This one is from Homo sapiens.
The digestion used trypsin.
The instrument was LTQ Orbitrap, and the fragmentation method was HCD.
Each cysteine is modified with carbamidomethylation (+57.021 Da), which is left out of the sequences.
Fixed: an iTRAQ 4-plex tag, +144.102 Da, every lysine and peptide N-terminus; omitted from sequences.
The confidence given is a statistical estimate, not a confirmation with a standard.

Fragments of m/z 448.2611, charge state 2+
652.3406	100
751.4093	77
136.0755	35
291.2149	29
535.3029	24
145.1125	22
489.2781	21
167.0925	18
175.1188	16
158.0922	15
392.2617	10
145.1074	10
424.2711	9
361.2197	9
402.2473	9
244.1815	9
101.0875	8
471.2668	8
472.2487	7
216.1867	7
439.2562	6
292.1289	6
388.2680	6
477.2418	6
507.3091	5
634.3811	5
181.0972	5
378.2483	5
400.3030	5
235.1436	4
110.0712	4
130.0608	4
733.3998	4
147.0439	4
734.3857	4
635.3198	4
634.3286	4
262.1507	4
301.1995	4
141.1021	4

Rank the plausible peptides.
#1 VYVTGGR 0.90

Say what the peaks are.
{"136.0755": "imm(Y)", "158.0922": "y1-NH3", "175.1188": "y1", "216.1867": "a1", "244.1815": "b1", "439.2562": "parent-H2O++", "471.2668": "y5-H2O", "472.2487": "y5-NH3", "489.2781": "y5", "634.3286": "y6-H2O", "635.3198": "y6-NH3", "652.3406": "y6"}